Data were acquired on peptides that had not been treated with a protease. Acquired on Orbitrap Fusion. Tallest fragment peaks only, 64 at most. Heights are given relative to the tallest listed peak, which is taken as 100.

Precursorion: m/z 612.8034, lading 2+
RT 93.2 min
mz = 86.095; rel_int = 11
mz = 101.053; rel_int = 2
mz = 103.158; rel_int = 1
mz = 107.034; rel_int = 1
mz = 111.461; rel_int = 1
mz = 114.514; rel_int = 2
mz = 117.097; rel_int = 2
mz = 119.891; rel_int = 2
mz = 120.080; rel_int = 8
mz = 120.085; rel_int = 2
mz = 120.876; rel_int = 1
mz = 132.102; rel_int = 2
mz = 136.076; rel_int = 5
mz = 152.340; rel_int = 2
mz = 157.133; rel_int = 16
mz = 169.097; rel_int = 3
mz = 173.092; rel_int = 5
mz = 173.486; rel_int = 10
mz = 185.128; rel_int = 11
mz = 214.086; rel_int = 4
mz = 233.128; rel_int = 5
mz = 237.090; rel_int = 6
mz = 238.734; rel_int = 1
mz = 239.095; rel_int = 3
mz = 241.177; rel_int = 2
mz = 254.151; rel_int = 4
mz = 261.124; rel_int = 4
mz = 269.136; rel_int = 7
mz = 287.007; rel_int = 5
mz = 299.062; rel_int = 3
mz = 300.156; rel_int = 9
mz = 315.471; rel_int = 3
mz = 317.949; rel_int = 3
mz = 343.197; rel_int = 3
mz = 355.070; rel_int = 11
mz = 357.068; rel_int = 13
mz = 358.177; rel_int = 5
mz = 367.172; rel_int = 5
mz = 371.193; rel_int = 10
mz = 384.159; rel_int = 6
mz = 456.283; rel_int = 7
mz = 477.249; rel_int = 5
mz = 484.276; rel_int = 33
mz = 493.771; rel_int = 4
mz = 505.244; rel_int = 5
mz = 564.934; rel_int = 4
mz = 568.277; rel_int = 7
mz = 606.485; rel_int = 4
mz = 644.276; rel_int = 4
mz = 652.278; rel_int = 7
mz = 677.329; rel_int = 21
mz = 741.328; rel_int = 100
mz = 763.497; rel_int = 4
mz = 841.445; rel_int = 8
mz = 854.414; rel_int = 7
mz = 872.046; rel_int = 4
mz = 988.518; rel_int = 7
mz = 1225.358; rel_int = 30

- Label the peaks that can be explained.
  y2 (237.09) | y3 (384.16) | y5 (644.28) | y6 (741.33) | y7 (854.41) | b2 (185.13) | b4 (371.19) | b5 (484.28) | b8 (841.45) | b9 (988.52) | y2-CH4SO (173.09) | y6-CH4SO (677.33) | a2 (157.13) | a4 (343.20) | a5 (456.28) | int(PY-CO) (233.13) | int(PY) (261.12) | int(IGE) (300.16) | int(PPY) (358.18) | int(PPYF) (505.24) | int(PPYFM[+15.9949]) (652.28) | Imm-L/I (86.10) | Imm-F (120.08) | Imm-Y (136.08)

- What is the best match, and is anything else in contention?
  AIGELPPYFM[+15.9949]A (0.99)

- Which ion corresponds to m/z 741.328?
  Peak m/z 741.328 -> y6: the last 6 residues (PPYFMA), charge 1+.

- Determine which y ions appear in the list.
  y2, y3, y5, y6 and y7.

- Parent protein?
  Vacuole membrane protein 1 (VMP1, Q96GC9), residues 199 to 209.

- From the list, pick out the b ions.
  b2, b4, b5, b8 and b9.